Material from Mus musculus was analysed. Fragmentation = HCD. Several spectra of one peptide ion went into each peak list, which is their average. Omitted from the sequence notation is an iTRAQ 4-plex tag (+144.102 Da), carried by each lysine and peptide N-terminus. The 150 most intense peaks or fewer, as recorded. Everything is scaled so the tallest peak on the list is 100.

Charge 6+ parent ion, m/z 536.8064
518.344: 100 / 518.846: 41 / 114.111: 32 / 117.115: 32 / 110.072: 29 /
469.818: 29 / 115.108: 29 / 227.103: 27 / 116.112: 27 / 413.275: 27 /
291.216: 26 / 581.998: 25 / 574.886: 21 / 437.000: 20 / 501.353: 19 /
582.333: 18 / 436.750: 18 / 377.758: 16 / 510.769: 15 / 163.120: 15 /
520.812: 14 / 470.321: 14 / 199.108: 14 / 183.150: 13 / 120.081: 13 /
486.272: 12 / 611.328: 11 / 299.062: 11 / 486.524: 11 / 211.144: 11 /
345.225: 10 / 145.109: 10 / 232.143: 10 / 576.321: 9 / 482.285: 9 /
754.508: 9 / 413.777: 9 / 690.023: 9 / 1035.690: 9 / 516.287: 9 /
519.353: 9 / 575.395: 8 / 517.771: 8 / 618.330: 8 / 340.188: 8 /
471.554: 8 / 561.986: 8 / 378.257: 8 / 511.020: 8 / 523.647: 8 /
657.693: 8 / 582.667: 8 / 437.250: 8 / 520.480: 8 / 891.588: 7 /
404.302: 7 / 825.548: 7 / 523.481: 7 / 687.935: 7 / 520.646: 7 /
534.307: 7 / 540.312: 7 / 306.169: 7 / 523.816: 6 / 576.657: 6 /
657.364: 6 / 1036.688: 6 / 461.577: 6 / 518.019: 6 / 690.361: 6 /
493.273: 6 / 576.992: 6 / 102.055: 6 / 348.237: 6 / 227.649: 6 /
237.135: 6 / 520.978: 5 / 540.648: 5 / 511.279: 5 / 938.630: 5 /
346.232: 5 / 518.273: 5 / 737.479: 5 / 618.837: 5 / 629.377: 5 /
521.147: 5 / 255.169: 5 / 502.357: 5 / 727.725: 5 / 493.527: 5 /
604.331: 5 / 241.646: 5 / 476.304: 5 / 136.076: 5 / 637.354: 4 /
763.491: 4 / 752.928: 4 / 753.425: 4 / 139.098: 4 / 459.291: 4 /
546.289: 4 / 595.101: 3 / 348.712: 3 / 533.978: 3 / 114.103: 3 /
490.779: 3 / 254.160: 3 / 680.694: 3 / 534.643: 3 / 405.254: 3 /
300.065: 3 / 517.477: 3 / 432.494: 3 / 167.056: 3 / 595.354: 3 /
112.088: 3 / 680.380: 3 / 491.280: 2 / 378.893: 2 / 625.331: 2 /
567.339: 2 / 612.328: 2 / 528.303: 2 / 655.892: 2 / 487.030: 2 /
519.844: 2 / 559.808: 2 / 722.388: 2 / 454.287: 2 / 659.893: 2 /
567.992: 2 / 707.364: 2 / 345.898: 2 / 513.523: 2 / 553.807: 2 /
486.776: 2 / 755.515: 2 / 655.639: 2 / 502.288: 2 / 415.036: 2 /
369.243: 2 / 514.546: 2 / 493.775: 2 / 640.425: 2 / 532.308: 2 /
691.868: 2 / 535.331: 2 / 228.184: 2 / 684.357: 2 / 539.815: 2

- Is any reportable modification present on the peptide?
  Yes. On the peptide: phosphorylation on T13.

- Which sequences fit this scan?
  SIHEIPREELRRT(+79.97)PELPLAPRPLK (very strong)

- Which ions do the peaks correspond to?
  * 102.055 = E immonium
* 110.072 = H immonium
* 112.088 = R-NH3 immonium
* 114.103 = reporter
* 114.111 = reporter
* 115.108 = reporter
* 116.112 = reporter
* 117.115 = reporter
* 145.109 = tag ion
* 183.150 = IP-CO internal
* 199.108 = PE-CO internal
* 211.144 = IP internal
* 227.103 = PE internal
* 232.143 = b1
* 241.646 = b3²⁺
* 254.160 = PR internal
* 291.216 = y1
* 306.169 = b4²⁺
* 340.188 = EIP internal
* 345.225 = b2
* 345.898 = y8³⁺
* 346.232 = b2 isotope
* 369.243 = y5-NH3²⁺
* 377.758 = y5²⁺
* 378.257 = y5²⁺ isotope
* 404.302 = y2
* 413.275 = y6²⁺
* 413.777 = y6²⁺ isotope
* 454.287 = a3
* 469.818 = y7²⁺
* 470.321 = y7²⁺ isotope
* 482.285 = b3
* 493.273 = IHEI internal
* 501.353 = y3
* 502.288 = b11³⁺
* 502.357 = y3 isotope
* 518.344 = y8²⁺
* 518.846 = y8²⁺ isotope
* 519.353 = y8²⁺ 2nd isotope
* 520.480 = prec-H3PO4⁶⁺
* 520.646 = prec-H3PO4⁶⁺ isotope
* 520.812 = prec-H3PO4⁶⁺ 2nd isotope
* 520.978 = prec-H3PO4⁶⁺ 3rd isotope
* 533.978 = prec-NH3⁶⁺
* 535.331 = PLAPR internal
* 553.807 = b8²⁺
* 574.886 = y9²⁺
* 575.395 = y9²⁺ isotope
* 611.328 = b4
* 612.328 = b4 isotope
* 618.330 = b9²⁺
* 618.837 = b9²⁺ isotope
* 625.331 = PREEL internal
* 640.425 = y4-NH3
* 687.935 = y11²⁺
* 690.023 = b15³⁺
* 690.361 = b15³⁺ isotope
* 727.725 = b16³⁺
* 737.479 = y5-NH3
* 752.928 = b11²⁺
* 753.425 = b11²⁺ isotope
* 754.508 = y5
* 755.515 = y5 isotope
* 825.548 = y6
* 938.630 = y7
* 1035.690 = y8
* 1036.688 = y8 isotope

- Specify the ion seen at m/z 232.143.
  That peak, m/z 232.143, is b1: the first residue (S), charge 1+.

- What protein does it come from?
  Nuclear receptor corepressor 2 (Ncor2, Q9WU42), residues 1394 to 1417.

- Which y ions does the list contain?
  y1, y2, y3, y5, y6, y7, y8, y9 and y11.

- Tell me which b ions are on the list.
  b1, b2, b3, b4, b8, b9, b11, b15 and b16.